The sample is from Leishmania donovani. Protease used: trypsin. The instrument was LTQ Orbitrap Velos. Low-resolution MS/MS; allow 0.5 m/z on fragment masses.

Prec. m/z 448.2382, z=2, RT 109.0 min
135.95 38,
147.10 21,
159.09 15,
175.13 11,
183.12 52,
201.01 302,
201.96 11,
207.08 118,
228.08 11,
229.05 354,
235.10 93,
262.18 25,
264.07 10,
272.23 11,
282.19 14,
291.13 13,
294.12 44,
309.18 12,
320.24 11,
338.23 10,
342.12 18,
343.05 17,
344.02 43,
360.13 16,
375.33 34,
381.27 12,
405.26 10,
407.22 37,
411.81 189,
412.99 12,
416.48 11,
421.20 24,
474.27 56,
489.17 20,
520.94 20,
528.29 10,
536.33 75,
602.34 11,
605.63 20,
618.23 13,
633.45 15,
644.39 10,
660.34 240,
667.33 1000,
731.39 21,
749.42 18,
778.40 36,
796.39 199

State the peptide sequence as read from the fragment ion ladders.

The precursor has m/z 448.2382 and charge 2+, which gives a neutral mass of 894.462 Da.

y-ion ladder, read starting at the C-terminus, from H2O plus a proton (19.018):
y1 147.10: +128.08 = K/Q
y2 294.12: +147.02 = F
y3 407.22: +113.10 = L/I
y4 536.33: +129.11 = E
y5 667.33: +131.00 = M
y6 796.39: +129.06 = E
MH+ - last y ion: 99.08 = V

Here is the b series, read from the N-terminus and starting from a proton (1.007):
b2 229.05: +228.04 = tentatively D + L/I, or E + V, or M + P, or N + N, order unknown
b4 489.17: +260.12 = tentatively E + M, or F + L/I, or L/I + M(+15.99), or P + Y, order unknown
From: last b ion; to: whole peptide (MH+ - H2O); difference: 388.29 = a gap of unknown composition

VEMELFK matches; calculated mass 894.452 Da. Note that the steps do not separate L from I or K from Q.

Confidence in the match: 99%
Peak labels: y(1) 147.10, y(2) 294.12, y(3) 407.22, y(4) 536.33, y(5) 667.33, y(6) 796.39, b(2) 229.05, b(4) 489.17, y(6)-H2O 778.40, b(6)-H2O 731.39, a(2) 201.01